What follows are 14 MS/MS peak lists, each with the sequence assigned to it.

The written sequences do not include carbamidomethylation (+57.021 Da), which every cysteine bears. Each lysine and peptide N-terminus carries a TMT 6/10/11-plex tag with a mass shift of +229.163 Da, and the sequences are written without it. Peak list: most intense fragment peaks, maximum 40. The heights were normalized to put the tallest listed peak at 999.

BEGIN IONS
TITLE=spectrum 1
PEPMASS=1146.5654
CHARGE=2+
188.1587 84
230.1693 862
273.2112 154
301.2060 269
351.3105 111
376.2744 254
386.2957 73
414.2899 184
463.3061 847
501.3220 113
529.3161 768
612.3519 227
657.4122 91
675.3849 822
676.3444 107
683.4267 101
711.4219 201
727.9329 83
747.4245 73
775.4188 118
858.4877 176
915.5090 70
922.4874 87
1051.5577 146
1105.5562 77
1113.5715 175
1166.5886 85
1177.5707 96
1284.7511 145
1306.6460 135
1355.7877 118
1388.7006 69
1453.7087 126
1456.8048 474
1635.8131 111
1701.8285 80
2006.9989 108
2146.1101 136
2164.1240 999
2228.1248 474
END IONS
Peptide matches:
#1 ALDM(ox)VFGM(ox)DQFTPDSK [confident]
Assigned peaks: 376.2744 y1 +K | 463.3061 y2 +S | 675.3849 y4 +PD | 1051.5577 y7 +QFT | 1166.5886 y8 +D | 301.2060 b1 +A | 414.2899 b2 +L | 529.3161 b3 +D | 676.3444 b4 +M(ox) | 775.4188 b5 +V | 922.4874 b6 +F | 1306.6460 y10-CH4SO | 1453.7087 y11-CH4SO | 612.3519 b4-CH4SO | 711.4219 b5-CH4SO | 858.4877 b6-CH4SO | 915.5090 b7-CH4SO | 1177.5707 b9-CH4SO | 273.2112 a1 | 386.2957 a2 | 501.3220 a3 | 747.4245 a5 | 230.1693 intact tag

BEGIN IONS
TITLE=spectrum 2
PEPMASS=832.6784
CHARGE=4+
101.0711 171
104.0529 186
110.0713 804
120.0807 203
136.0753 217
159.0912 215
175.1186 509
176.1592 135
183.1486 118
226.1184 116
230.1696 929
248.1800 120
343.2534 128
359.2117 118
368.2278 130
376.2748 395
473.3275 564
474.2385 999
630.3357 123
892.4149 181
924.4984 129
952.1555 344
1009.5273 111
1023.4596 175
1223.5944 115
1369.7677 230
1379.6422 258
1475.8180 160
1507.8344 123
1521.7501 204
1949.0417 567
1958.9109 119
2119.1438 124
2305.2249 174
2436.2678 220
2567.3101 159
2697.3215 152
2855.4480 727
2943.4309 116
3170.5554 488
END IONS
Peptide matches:
#1 EDPQALEKPNRPDVAWMMMMNPLR [fairly confident]
Assigned peaks: 175.1186 y1 +R | 630.3357 y5 | 892.4149 y7 +MM | 1023.4596 y8 +M | 1379.6422 y11 +VAW | 1958.9109 y16 | 952.1555 y22^3+ | 359.2117 b1 +E | 474.2385 b2 +D | 1369.7677 b8 | 1949.0417 b13 | 2119.1438 b15 +VA | 2305.2249 b16 +W | 2436.2678 b17 +M | 2567.3101 b18 +M | 2943.4309 b21 +MMN | 368.2278 y3-NH3 | 226.1184 internal PQ | 101.0711 immonium Q | 104.0529 immonium M | 159.0912 immonium W | 230.1696 intact tag

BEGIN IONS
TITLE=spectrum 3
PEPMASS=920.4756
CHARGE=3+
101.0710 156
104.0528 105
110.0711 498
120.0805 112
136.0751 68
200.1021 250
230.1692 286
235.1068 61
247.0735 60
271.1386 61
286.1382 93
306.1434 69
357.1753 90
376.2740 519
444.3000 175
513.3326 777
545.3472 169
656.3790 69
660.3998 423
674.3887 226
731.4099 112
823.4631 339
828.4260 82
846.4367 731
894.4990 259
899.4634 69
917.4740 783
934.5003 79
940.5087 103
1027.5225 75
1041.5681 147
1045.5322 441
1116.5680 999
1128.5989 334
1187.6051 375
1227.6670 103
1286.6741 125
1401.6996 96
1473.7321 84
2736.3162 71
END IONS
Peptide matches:
#1 TITEGDAQAAVDMVSFAYFHK [confident]
Assigned peaks: 376.2740 y1 +K | 513.3326 y2 +H | 660.3998 y3 +F | 823.4631 y4 +Y | 894.4990 y5 +A | 1041.5681 y6 +F | 1128.5989 y7 +S | 1227.6670 y8 +V | 1473.7321 y10 +DM | 444.3000 b2 +TI | 545.3472 b3 +T | 674.3887 b4 +E | 731.4099 b5 +G | 846.4367 b6 +D | 917.4740 b7 +A | 1045.5322 b8 +Q | 1116.5680 b9 +A | 1187.6051 b10 +A | 1286.6741 b11 +V | 1401.6996 b12 +D | 656.3790 b4-H2O | 828.4260 b6-H2O | 899.4634 b7-H2O | 1027.5225 b8-H2O | 200.1021 internal AQ | 235.1068 internal SF | 247.0735 internal DM | 271.1386 internal AQA | 286.1382 internal AVD | 306.1434 internal SFA | 357.1753 internal AAVD | 101.0710 immonium Q | 104.0528 immonium M | 110.0711 immonium H | 120.0805 immonium F | 136.0751 immonium Y | 230.1692 intact tag

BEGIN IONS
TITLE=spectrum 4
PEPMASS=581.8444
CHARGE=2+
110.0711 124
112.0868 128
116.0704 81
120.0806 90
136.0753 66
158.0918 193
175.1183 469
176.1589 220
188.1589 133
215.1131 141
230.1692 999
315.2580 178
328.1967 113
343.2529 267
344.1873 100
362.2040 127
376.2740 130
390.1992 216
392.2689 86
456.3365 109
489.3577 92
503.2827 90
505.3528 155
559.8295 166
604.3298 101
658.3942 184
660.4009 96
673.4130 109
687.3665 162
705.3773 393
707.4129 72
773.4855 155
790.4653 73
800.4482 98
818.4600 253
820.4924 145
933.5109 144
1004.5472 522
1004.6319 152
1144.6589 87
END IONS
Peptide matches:
#1 CLTTILGR [confident]
Assigned peaks: 175.1183 y1 +R | 660.4009 y6 | 773.4855 y7 +L | 390.1992 b1 +C | 503.2827 b2 +L | 604.3298 b3 +T | 705.3773 b4 +T | 818.4600 b5 +I | 158.0918 y1-NH3 | 215.1131 y2-NH3 | 328.1967 y3-NH3 | 687.3665 b4-H2O | 800.4482 b5-H2O | 362.2040 a1 | 790.4653 a5 | 112.0868 immonium R-NH3 | 230.1692 intact tag

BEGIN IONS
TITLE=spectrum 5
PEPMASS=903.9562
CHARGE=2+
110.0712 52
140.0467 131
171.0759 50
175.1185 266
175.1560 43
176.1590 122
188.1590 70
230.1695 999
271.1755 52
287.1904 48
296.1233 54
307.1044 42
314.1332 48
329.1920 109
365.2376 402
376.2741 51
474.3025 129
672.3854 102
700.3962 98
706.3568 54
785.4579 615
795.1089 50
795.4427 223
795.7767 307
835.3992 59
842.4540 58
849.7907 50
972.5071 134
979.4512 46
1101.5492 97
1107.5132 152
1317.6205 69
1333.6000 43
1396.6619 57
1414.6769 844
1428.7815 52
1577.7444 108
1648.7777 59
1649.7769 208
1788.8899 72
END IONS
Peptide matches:
#1 YPSEEGSQPESVIR [confident]
Assigned peaks: 175.1185 y1 +R | 474.3025 y4 +SVI | 700.3962 y6 +PE | 972.5071 y9 +GSQ | 1101.5492 y10 +E | 1317.6205 y12 +SE | 1414.6769 y13 +P | 706.3568 b4 | 835.3992 b5 +E | 979.4512 b7 +GS | 1107.5132 b8 +Q | 1333.6000 b10 +PE | 271.1755 y2-NH3 | 1396.6619 y13-H2O | 365.2376 a1 | 296.1233 internal PSE-H2O | 314.1332 internal PSE | 230.1695 intact tag

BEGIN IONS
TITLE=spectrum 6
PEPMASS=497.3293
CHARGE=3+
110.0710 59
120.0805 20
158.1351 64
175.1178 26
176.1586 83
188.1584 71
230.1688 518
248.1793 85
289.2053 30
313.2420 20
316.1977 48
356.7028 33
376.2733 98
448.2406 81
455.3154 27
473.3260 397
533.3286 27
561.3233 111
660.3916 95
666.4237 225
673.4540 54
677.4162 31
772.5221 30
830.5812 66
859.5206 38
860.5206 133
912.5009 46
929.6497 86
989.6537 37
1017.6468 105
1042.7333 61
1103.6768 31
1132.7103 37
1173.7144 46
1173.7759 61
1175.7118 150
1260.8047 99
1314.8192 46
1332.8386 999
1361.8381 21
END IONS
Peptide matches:
#1 SMIVKPK [confident]
Assigned peaks: 376.2733 y1 +K | 473.3260 y2 +P | 830.5812 y3 +K | 929.6497 y4 +V | 1042.7333 y5 +I | 1173.7759 y6 +M | 448.2406 b2 +SM | 561.3233 b3 +I | 660.3916 b4 +V | 1017.6468 b5 +K | 455.3154 y2-H2O | 289.2053 a1 | 533.3286 a3 | 989.6537 a5 | 230.1688 intact tag

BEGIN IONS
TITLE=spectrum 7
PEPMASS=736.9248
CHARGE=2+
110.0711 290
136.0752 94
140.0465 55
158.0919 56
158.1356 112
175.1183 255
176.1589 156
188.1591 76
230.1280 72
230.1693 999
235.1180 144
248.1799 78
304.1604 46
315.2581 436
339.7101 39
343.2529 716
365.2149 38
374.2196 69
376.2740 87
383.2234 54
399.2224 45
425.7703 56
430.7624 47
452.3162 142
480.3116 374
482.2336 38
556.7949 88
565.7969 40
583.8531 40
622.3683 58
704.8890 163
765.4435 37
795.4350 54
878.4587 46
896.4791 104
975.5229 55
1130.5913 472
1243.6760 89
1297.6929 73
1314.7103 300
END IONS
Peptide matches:
#1 IHPTSIISGYR [confident]
Assigned peaks: 175.1183 y1 +R | 482.2336 y4 +SGY | 795.4350 y7 +SII | 896.4791 y8 +T | 1130.5913 y10 +HP | 565.7969 y10^2+ | 343.2529 b1 +I | 480.3116 b2 +H | 765.4435 b5 +PTS | 383.2234 b5^2+ | 158.0919 y1-NH3 | 975.5229 y9-H2O | 556.7949 y10-H2O^2+ | 374.2196 b5-H2O^2+ | 430.7624 b6-H2O^2+ | 315.2581 a1 | 452.3162 a2 | 235.1180 internal HP | 399.2224 internal PTSI | 110.0711 immonium H | 136.0752 immonium Y | 230.1693 intact tag

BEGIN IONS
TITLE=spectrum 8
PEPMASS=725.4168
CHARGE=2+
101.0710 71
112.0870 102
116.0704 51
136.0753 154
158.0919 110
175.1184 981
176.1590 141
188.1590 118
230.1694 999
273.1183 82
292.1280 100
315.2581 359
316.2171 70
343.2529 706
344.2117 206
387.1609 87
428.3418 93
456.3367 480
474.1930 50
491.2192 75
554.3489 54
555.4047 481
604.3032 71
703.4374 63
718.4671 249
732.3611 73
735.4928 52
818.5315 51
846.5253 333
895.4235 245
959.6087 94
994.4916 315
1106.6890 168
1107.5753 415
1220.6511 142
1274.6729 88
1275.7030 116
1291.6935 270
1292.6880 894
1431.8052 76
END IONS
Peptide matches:
#1 LIVYQLSNDR [confident]
Assigned peaks: 175.1184 y1 +R | 491.2192 y4 +SND | 604.3032 y5 +L | 732.3611 y6 +Q | 895.4235 y7 +Y | 994.4916 y8 +V | 1107.5753 y9 +I | 343.2529 b1 +L | 456.3367 b2 +I | 555.4047 b3 +V | 718.4671 b4 +Y | 846.5253 b5 +Q | 959.6087 b6 +L | 1275.7030 b9 +SND | 158.0919 y1-NH3 | 273.1183 y2-NH3 | 387.1609 y3-NH3 | 474.1930 y4-NH3 | 315.2581 a1 | 428.3418 a2 | 818.5315 a5 | 292.1280 internal YQ | 101.0710 immonium Q | 112.0870 immonium R-NH3 | 136.0753 immonium Y | 230.1694 intact tag

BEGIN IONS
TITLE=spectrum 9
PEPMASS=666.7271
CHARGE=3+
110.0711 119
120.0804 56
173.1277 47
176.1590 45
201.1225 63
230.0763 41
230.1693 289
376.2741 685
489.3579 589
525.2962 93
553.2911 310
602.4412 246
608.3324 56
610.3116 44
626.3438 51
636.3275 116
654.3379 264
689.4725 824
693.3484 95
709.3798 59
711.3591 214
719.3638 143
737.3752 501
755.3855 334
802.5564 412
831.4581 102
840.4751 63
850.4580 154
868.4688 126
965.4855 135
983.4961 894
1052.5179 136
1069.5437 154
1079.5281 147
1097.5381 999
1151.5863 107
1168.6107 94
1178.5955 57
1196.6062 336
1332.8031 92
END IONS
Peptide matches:
#1 GEHTTLDNVISLIK [confident]
Assigned peaks: 376.2741 y1 +K | 489.3579 y2 +I | 602.4412 y3 +L | 689.4725 y4 +S | 802.5564 y5 +I | 553.2911 b3 +GEH | 654.3379 b4 +T | 755.3855 b5 +T | 868.4688 b6 +L | 983.4961 b7 +D | 1097.5381 b8 +N | 1196.6062 b9 +V | 636.3275 b4-H2O | 737.3752 b5-H2O | 850.4580 b6-H2O | 965.4855 b7-H2O | 1079.5281 b8-H2O | 1178.5955 b9-H2O | 525.2962 a3 | 626.3438 a4 | 840.4751 a6 | 1069.5437 a8 | 1168.6107 a9 | 173.1277 internal IS-CO | 201.1225 internal IS | 230.0763 internal DN | 110.0711 immonium H | 230.1693 intact tag

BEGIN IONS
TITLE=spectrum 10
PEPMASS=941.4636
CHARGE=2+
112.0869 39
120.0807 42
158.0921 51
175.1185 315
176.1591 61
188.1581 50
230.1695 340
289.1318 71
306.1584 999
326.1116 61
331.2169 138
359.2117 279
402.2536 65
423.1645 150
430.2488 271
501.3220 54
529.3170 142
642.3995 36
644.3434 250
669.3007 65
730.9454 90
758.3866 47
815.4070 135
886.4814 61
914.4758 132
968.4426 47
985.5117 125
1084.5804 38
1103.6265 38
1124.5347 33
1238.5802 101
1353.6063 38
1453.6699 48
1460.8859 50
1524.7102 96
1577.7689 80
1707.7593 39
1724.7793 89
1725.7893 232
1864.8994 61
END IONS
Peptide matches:
#1 EAVDNGVAVEFTDMR [confident]
Assigned peaks: 175.1185 y1 +R | 306.1584 y2 +M | 669.3007 y5 +FTD | 968.4426 y8 +AVE | 1124.5347 y10 +GV | 1238.5802 y11 +N | 1353.6063 y12 +D | 359.2117 b1 +E | 430.2488 b2 +A | 529.3170 b3 +V | 644.3434 b4 +D | 758.3866 b5 +N | 815.4070 b6 +G | 914.4758 b7 +V | 985.5117 b8 +A | 1084.5804 b9 +V | 158.0921 y1-NH3 | 289.1318 y2-NH3 | 331.2169 a1 | 402.2536 a2 | 501.3220 a3 | 886.4814 a7 | 112.0869 immonium R-NH3 | 120.0807 immonium F | 230.1695 intact tag

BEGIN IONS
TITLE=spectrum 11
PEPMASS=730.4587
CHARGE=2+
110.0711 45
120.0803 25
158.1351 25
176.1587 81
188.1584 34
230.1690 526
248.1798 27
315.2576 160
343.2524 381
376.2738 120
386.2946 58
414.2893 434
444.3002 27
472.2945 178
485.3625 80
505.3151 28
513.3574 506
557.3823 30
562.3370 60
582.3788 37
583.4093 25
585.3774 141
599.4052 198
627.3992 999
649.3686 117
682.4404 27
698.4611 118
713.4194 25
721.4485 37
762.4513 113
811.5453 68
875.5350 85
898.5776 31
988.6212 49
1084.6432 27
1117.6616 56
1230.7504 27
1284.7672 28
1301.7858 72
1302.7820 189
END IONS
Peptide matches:
#1 LEIILSGEK [confident]
Assigned peaks: 376.2738 y1 +K | 505.3151 y2 +E | 562.3370 y3 +G | 649.3686 y4 +S | 762.4513 y5 +L | 875.5350 y6 +I | 988.6212 y7 +I | 1117.6616 y8 +E | 343.2524 b1 +L | 472.2945 b2 +E | 585.3774 b3 +I | 698.4611 b4 +I | 811.5453 b5 +L | 898.5776 b6 +S | 1084.6432 b8 +GE | 315.2576 a1 | 444.3002 a2 | 557.3823 a3 | 721.4485 p-H2O^2+ | 230.1690 intact tag

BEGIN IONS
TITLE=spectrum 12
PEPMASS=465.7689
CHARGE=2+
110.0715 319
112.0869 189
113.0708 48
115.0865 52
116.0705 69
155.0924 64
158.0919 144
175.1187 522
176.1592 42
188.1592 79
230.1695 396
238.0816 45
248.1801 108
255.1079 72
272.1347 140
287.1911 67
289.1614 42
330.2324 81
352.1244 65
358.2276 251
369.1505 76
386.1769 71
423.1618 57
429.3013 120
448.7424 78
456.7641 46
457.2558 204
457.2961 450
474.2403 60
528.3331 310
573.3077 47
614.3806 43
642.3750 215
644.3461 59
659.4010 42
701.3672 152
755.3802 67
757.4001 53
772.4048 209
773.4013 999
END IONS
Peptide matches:
#1 GAVANNR [confident]
Assigned peaks: 175.1187 y1 +R | 289.1614 y2 +N | 474.2403 y4 +AN | 573.3077 y5 +V | 644.3461 y6 +A | 287.1911 b1 +G | 358.2276 b2 +A | 457.2961 b3 +V | 528.3331 b4 +A | 642.3750 b5 +N | 158.0919 y1-NH3 | 272.1347 y2-NH3 | 386.1769 y3-NH3 | 330.2324 a2 | 429.3013 a3 | 614.3806 a5 | 456.7641 p-H2O^2+ | 457.2558 p-NH3^2+ | 112.0869 immonium R-NH3 | 230.1695 intact tag

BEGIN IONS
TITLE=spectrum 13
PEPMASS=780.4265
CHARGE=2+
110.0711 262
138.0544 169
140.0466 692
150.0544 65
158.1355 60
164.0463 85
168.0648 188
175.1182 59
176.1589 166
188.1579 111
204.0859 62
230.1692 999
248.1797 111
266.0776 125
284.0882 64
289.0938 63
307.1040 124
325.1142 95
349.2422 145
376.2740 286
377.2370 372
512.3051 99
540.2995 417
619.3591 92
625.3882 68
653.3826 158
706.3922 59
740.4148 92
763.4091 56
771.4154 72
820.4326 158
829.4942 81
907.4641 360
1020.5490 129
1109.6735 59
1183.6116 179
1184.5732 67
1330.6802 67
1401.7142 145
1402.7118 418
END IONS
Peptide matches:
#1 FYISGGSGGEK [confident]
Assigned peaks: 376.2740 y1 +K | 619.3591 y4 +GGE | 706.3922 y5 +S | 763.4091 y6 +G | 820.4326 y7 +G | 907.4641 y8 +S | 1020.5490 y9 +I | 1183.6116 y10 +Y | 377.2370 b1 +F | 540.2995 b2 +Y | 653.3826 b3 +I | 740.4148 b4 +S | 1184.5732 b10 | 349.2422 a1 | 512.3051 a2 | 625.3882 a3 | 771.4154 p-H2O^2+ | 230.1692 intact tag

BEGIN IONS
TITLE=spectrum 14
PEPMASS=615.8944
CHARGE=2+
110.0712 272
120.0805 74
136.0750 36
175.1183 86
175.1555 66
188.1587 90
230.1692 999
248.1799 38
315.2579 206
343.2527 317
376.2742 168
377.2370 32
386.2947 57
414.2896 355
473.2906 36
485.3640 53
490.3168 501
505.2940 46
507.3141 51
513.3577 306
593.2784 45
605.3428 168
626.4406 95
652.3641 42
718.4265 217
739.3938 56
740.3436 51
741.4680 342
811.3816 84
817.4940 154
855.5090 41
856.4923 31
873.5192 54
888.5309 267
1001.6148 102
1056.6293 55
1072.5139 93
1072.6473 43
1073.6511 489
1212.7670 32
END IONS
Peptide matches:
#1 LAVLDNK [confident]
Assigned peaks: 376.2742 y1 +K | 490.3168 y2 +N | 605.3428 y3 +D | 718.4265 y4 +L | 817.4940 y5 +V | 888.5309 y6 +A | 343.2527 b1 +L | 414.2896 b2 +A | 513.3577 b3 +V | 626.4406 b4 +L | 741.4680 b5 +D | 855.5090 b6 +N | 473.2906 y2-NH3 | 315.2579 a1 | 386.2947 a2 | 485.3640 a3 | 230.1692 intact tag

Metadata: The origin of the sample is Nematostella vectensis. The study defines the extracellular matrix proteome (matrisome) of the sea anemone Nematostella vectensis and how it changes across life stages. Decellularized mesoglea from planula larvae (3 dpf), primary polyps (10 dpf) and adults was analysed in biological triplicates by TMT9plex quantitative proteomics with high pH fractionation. Proteins were digested with trypsin. The spectra were recorded on Q Exactive.